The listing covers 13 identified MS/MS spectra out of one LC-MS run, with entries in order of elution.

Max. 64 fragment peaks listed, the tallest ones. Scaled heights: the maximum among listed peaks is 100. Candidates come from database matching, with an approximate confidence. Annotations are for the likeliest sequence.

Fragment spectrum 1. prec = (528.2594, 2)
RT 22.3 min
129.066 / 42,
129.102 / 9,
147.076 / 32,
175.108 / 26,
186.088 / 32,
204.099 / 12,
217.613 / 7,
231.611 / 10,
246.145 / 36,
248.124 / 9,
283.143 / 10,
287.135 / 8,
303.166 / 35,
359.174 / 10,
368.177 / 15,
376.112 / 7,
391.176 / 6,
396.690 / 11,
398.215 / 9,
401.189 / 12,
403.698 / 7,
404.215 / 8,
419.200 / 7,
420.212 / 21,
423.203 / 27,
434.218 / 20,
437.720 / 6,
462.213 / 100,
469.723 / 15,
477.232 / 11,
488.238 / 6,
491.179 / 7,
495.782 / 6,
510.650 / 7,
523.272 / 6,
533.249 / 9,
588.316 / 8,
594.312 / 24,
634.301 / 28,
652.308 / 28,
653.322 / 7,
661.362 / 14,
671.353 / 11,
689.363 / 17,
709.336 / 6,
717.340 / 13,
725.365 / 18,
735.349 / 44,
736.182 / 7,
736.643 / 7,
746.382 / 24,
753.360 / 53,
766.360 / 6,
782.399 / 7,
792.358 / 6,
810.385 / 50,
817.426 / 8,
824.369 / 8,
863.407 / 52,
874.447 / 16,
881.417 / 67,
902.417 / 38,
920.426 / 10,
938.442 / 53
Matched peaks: 147.076 y(1), 246.145 y(2), 303.166 y(3), 404.215 y(4), 533.249 y(5), 689.363 y(6), 746.382 y(7), 523.272 b(5), 652.308 b(6), 753.360 b(7), 810.385 b(8), 129.066 y(1)-H2O, 671.353 y(6)-H2O, 634.301 b(6)-H2O, 735.349 b(7)-H2O, 368.177 b(7)-H2O 2+, 792.358 b(8)-H2O, 396.690 b(8)-H2O 2+, 725.365 a(7)
Proposed sequence: [-17.0265]-QPTGRETGVQ [confident]
Precursor error: -0.1 ppm
From protein: Probable cysteine--tRNA ligase, mitochondrial (CARS2, Q9HA77)
Observed mass: 1054.504 Da
Order taken from the database: Q1-T3

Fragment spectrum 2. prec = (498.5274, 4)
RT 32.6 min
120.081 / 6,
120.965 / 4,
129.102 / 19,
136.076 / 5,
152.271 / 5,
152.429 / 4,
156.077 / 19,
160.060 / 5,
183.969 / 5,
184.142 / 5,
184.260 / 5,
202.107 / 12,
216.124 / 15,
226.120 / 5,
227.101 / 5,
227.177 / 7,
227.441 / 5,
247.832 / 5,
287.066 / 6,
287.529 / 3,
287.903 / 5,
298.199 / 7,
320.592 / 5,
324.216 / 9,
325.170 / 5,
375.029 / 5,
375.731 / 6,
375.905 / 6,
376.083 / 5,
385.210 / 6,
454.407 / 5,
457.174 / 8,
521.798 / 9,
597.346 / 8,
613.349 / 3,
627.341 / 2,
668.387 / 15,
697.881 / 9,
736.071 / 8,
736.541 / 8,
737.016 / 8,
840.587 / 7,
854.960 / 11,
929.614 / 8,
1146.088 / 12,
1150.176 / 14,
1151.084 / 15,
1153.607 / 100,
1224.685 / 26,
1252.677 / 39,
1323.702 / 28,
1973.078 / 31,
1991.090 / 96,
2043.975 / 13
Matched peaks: 156.077 y(1), 597.346 y(5), 668.387 y(6), 1153.607 b(10), 385.210 b(10) 3+, 1252.677 b(11), 1323.702 b(12), 697.881 b(13) 2+, 1224.685 a(11), 1991.090 precursor
Proposed sequence: QRDLDRIAGQVAAANKKH [probable]
Precursor error: -0.8 ppm
From protein: Small ribosomal subunit protein eS19 (RPS19, P39019)
Observed mass: 1990.080 Da
Order taken from the database: Q1-Q10, A14-K17

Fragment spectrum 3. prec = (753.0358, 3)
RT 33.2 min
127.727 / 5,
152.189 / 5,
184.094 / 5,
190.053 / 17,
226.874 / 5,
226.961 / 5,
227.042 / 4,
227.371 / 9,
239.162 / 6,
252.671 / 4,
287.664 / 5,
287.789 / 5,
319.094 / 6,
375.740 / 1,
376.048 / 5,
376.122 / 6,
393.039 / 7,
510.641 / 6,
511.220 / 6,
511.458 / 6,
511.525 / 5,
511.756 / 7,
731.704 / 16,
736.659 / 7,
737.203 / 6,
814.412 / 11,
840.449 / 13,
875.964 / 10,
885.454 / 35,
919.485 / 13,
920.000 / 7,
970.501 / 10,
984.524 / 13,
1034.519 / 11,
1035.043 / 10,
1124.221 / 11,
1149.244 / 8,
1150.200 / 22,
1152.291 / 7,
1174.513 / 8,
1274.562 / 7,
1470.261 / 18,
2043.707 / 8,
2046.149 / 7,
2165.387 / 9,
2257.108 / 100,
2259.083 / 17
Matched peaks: 814.412 y(8), 885.454 y(9), 984.524 y(10), 840.449 y(17) 2+, 875.964 y(18) 2+, 919.485 y(19) 2+, 1034.519 y(21) 2+, 190.053 b(1), 319.094 b(2), 1174.513 b(11), 731.704 precursor-CH4SO 3+, 2257.108 precursor
Proposed sequence: [+42.0106]-M[+15.9949]ETSAPRAGSQVVATTARHSAA [probable]
Precursor error: -2.7 ppm
From protein: FUN14 domain-containing protein 2 (FUNDC2, Q9BWH2)
Observed mass: 2256.086 Da
Order taken from the database: P6-Q11, T15-A22

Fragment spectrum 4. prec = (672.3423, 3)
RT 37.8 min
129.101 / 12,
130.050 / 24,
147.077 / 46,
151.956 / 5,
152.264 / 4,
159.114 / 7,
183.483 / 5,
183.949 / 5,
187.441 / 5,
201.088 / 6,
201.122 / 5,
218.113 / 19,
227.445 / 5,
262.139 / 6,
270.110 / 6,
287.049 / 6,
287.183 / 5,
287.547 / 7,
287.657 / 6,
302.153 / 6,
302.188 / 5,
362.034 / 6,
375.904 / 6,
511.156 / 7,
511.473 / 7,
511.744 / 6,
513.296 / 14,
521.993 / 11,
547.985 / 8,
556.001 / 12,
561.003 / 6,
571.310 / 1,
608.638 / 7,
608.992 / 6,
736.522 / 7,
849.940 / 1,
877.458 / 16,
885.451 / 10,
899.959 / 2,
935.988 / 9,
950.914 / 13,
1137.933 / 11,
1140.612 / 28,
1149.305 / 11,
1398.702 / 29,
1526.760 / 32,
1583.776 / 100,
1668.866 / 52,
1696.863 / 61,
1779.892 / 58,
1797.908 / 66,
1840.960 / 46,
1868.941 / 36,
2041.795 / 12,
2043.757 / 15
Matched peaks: 147.077 y(1), 218.113 y(2), 513.296 b(9) 2+, 1140.612 b(10), 1398.702 b(12), 1526.760 b(13), 1583.776 b(14), 1696.863 b(15), 1797.908 b(16), 1868.941 b(17), 130.050 y(1)-NH3, 201.088 y(2)-NH3, 1779.892 b(16)-H2O, 1668.866 a(15), 1840.960 a(17), 201.122 int(LS)
Proposed sequence: LRRVLSGQDDEEQGLTAQ [probable]
Precursor error: -1.4 ppm
From protein: Vesicle transport protein SFT2A (SFT2D1, Q8WV19)
Observed mass: 2014.005 Da
Order taken from the database: L1-D9

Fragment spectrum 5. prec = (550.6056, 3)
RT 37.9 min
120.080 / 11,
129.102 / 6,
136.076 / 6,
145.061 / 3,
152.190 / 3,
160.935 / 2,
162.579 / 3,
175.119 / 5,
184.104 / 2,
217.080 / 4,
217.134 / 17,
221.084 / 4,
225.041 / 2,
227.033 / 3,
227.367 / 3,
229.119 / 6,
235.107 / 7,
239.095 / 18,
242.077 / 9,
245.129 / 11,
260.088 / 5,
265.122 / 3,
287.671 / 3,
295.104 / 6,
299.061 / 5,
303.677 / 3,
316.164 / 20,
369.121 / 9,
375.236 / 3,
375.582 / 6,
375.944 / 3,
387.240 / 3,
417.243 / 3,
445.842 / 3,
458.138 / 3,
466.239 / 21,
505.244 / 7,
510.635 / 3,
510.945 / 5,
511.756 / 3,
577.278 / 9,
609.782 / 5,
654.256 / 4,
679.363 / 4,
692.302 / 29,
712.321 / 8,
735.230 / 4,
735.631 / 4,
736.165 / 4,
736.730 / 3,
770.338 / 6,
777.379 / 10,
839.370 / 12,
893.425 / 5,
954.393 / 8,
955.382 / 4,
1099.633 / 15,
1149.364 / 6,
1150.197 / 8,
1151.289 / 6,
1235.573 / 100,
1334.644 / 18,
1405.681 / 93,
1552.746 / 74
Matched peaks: 466.239 y(4), 505.244 y(9) 2+, 1235.573 y(11), 1334.644 y(12), 1405.681 y(13), 1552.746 y(14), 245.129 b(2), 316.164 b(3), 692.302 y(6)-NH3, 609.782 y(11)-NH3 2+, 217.134 a(2), 120.080 imm F, 136.076 imm Y
Proposed sequence: PFAVPEGRSQDARGY [probable]
Precursor error: -0.5 ppm
From protein: Type-1 angiotensin II receptor-associated protein (AGTRAP, Q6RW13)
Observed mass: 1648.795 Da
Order taken from the database: P5-E6, G7-D11, A12-Y15

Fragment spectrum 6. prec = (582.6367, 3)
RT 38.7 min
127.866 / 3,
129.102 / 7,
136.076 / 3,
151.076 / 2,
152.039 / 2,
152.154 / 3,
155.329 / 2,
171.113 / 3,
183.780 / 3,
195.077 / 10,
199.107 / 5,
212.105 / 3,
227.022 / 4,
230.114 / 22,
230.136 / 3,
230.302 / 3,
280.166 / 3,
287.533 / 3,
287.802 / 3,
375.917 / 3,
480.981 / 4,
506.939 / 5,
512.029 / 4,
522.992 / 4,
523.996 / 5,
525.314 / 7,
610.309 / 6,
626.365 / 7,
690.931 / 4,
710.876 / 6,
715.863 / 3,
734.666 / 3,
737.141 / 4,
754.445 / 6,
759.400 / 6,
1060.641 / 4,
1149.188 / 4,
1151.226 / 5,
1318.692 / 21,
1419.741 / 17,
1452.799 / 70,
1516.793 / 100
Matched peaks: 525.314 y(5), 626.365 y(6), 1318.692 y(12), 1419.741 y(13), 1516.793 y(14), 230.114 b(2), 1452.799 y(14)-CH4SO, 212.105 b(2)-H2O, 171.113 int(PT-CO), 199.107 int(PT)
Proposed sequence: TQPTVGM[+15.9949]NFKTPRGPV [probable]
Precursor error: -2.7 ppm
From protein: Small ribosomal subunit protein eS17 (RPS17, P08708)
Observed mass: 1744.888 Da
Order taken from the database: T1-Q2, V5-K10, P12-V16

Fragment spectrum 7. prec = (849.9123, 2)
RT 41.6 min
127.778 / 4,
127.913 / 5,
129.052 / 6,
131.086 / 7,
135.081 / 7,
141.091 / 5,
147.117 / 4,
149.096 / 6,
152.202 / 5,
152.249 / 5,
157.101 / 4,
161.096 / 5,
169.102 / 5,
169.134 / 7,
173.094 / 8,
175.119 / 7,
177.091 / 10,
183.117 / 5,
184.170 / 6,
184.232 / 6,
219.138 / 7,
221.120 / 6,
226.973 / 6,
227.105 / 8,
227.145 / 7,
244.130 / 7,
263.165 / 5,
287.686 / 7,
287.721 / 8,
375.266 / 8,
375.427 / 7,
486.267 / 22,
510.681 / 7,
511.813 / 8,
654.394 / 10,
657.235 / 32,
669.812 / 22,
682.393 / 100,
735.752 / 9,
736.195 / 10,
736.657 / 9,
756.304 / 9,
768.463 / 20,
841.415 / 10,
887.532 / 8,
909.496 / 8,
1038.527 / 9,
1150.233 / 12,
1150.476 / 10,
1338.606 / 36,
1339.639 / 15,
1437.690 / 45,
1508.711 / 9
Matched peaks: 486.267 b(4), 682.393 b(6), 1338.606 b(12), 669.812 b(12) 2+, 1437.690 b(13), 1508.711 b(14), 173.094 y(2)-H2O, 244.130 y(3)-H2O, 654.394 a(6), 841.415 precursor-NH3 2+, 227.105 int(PE), 657.235 int(PEEGED)
Proposed sequence: LRTDPVPEEGEDVAAT [probable]
Precursor error: -0.4 ppm
From protein: Tumor protein D52 (TPD52, P55327)
Observed mass: 1697.810 Da
Order taken from the database: L1-D4, P5-V6, P7-D12, A15-T16

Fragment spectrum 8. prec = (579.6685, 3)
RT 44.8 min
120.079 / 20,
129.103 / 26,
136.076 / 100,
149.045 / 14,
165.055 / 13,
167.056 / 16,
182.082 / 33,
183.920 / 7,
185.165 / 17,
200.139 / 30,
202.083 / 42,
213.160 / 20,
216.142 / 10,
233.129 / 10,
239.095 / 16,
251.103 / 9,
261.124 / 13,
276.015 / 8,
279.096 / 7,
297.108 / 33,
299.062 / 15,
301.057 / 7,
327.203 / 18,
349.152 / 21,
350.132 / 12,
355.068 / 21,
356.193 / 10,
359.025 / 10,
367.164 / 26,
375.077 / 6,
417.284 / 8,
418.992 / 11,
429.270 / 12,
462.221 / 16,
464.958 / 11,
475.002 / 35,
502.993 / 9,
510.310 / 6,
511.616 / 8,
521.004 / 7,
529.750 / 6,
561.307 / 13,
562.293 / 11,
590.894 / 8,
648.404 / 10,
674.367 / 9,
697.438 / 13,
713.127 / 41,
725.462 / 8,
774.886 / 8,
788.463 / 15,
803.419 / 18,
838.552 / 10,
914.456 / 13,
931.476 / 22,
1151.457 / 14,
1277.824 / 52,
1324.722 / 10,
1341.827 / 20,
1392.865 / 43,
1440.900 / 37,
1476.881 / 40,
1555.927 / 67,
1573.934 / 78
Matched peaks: 182.082 y(1), 297.108 y(2), 1476.881 y(13), 1573.934 y(14), 261.124 b(2), 1341.827 b(12), 1440.900 b(13), 1555.927 b(14), 279.096 y(2)-H2O, 233.129 a(2), 356.193 int(GQAV), 136.076 imm Y
Proposed sequence: YPTIKILKKGQAVDY [probable]
Precursor error: -2.1 ppm
From protein: Protein disulfide-isomerase A4 (PDIA4, P13667)
Observed mass: 1735.984 Da
Order taken from the database: T3-A12

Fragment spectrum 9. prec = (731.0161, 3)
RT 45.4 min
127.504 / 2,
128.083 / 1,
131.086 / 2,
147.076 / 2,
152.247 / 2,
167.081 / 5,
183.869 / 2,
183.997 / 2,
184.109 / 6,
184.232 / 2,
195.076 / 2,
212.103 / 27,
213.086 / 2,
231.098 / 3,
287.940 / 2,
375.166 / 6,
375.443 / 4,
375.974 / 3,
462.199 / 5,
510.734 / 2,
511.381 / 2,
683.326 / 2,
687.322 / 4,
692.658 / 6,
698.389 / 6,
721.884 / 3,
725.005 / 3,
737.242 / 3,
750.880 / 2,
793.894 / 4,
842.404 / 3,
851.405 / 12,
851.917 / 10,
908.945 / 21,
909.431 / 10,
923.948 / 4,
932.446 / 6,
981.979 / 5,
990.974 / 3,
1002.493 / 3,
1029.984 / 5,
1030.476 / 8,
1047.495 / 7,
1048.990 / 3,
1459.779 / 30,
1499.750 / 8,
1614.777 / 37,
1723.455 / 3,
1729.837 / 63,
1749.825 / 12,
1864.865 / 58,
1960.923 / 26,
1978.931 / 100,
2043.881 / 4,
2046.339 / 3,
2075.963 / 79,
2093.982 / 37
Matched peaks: 231.098 y(2), 1729.837 y(15), 908.945 y(16) 2+, 2093.982 y(18), 1047.495 y(18) 2+, 212.103 b(2), 375.166 b(3), 462.199 b(4), 687.322 b(6), 1960.923 b(17), 2075.963 b(18), 213.086 y(2)-H2O, 1614.777 y(14)-H2O, 195.076 b(2)-NH3, 1029.984 b(18)-NH3 2+, 184.109 a(2), 725.005 precursor-H2O 3+
Proposed sequence: PNYSPQRFPNAQRAFADDP [probable]
Precursor error: +1.0 ppm
From protein: Large proline-rich protein BAG6 (BAG6, P46379)
Observed mass: 2190.026 Da
Order taken from the database: P5-Q6, R7-D17

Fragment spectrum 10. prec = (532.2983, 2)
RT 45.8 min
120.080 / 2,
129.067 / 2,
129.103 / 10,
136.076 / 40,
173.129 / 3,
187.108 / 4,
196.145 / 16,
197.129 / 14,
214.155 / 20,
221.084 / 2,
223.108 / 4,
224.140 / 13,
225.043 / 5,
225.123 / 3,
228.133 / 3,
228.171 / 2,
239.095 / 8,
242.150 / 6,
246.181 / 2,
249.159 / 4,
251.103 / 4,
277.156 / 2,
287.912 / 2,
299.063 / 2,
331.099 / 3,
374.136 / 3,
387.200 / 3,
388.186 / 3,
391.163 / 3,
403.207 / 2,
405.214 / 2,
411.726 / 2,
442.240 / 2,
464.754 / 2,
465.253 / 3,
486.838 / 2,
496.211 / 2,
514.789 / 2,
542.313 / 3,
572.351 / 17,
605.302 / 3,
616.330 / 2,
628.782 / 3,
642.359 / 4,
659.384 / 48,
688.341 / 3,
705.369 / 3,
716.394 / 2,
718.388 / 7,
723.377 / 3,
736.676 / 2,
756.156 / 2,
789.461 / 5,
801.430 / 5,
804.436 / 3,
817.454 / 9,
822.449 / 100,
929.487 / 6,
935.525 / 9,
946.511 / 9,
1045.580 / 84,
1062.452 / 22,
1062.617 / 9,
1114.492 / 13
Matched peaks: 572.351 y(5), 659.384 y(6), 822.449 y(7), 411.726 y(7) 2+, 935.525 y(8), 242.150 b(2), 405.214 b(3), 705.369 b(6), 946.511 b(8), 228.133 y(2)-H2O, 642.359 y(6)-NH3, 804.436 y(7)-H2O, 224.140 b(2)-H2O, 225.123 b(2)-NH3, 387.200 b(3)-H2O, 388.186 b(3)-NH3, 688.341 b(6)-NH3, 801.430 b(7)-NH3, 929.487 b(8)-NH3, 464.754 b(8)-H2O 2+, 214.155 a(2), 223.108 int(YS-CO), 249.159 int(LY-CO), 251.103 int(YS), 277.156 int(LY), 136.076 imm Y
Proposed sequence: QLYSGRLQV [confident]
Precursor error: -0.1 ppm
From protein: Chondroitin sulfate proteoglycan 4 (CSPG4, Q6UVK1)
Observed mass: 1062.582 Da
Order taken from the database: G5-R6, L7-Q8

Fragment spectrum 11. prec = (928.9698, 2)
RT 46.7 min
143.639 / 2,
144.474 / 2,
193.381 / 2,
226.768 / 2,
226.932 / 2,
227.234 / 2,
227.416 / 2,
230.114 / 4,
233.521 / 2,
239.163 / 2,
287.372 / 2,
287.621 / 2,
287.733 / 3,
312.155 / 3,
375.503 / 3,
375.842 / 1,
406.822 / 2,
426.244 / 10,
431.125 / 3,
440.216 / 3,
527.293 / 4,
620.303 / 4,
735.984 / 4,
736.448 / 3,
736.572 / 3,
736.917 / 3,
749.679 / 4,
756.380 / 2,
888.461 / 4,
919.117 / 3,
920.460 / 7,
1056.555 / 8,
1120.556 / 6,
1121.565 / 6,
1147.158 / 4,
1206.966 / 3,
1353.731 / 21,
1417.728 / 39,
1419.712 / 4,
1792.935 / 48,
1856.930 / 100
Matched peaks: 426.244 y(4), 527.293 y(5), 1120.556 y(10), 1417.728 y(13), 312.155 b(3), 440.216 b(4), 1056.555 y(10)-CH4SO, 1353.731 y(13)-CH4SO, 620.303 b(6)-H2O, 920.460 precursor-NH3 2+, 1856.930 precursor, 1121.565 y(10) isotope
Proposed sequence: [-17.0265]-QVTQPTVGM[+15.9949]NFKTPRGP [probable]
Precursor error: -0.0 ppm
From protein: Small ribosomal subunit protein eS17 (RPS17, P08708)
Observed mass: 1855.925 Da
Order taken from the database: Q1-T3, P5-V7, G8-K12, P14-P17

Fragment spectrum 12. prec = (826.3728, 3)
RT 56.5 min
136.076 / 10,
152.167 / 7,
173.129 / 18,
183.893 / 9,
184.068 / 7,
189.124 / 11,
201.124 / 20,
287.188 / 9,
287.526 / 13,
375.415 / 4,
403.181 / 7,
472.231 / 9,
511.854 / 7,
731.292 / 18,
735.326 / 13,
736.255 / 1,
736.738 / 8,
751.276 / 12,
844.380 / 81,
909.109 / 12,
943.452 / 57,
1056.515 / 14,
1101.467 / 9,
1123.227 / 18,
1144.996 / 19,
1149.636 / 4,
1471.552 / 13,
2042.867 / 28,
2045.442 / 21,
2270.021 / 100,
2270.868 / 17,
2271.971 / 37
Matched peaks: 189.124 y(2), 731.292 b(7), 844.380 b(8), 943.452 b(9), 472.231 b(9) 2+, 1056.515 b(10), 1101.467 b(20) 2+, 1144.996 b(21) 2+, 2271.971 b(21)-NH3, 173.129 int(SL-CO), 201.124 int(SL)
Proposed sequence: SGREDDAIVLDDATSFNHEESLG [probable]
Precursor error: -1.0 ppm
From protein: Adhesion G protein-coupled receptor L3 (ADGRL3, Q9HAR2)
Observed mass: 2476.097 Da
Order taken from the database: S1-A7, D11-E20, L22-G23

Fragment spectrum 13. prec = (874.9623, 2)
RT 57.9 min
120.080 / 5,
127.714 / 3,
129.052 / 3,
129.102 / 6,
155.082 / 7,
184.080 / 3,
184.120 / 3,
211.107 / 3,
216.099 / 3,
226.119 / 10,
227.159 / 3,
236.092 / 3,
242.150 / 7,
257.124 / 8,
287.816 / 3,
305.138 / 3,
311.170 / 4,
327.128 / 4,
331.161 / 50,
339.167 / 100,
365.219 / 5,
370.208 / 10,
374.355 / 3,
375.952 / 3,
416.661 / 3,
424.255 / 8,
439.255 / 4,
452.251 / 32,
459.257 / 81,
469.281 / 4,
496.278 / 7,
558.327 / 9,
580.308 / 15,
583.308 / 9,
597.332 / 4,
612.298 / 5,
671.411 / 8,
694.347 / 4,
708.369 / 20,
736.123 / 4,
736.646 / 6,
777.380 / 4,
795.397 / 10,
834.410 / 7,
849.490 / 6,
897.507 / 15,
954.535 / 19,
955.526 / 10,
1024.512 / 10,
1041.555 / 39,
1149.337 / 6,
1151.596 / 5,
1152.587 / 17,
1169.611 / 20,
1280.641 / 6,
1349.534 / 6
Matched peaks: 1041.555 y(9), 1169.611 y(10), 211.107 b(2), 339.167 b(3), 452.251 b(4), 580.308 b(5), 708.369 b(6), 1151.596 y(10)-H2O, 1152.587 y(10)-NH3, 1280.641 y(11)-NH3, 311.170 a(3), 424.255 a(4), 242.150 int(QL), 257.124 int(QQ), 370.208 int(QLQ)
Proposed sequence: [-17.0265]-QVQLQQEAEPLKQVQ [probable]
Precursor error: -0.2 ppm
From protein: Cip1-interacting zinc finger protein (CIZ1, Q9ULV3)
Observed mass: 1747.910 Da
Order taken from the database: Q1-V2, E7-Q15

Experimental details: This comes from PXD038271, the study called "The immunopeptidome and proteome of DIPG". The sample derives from Homo sapiens. These peptides were analyzed without prior protease digestion.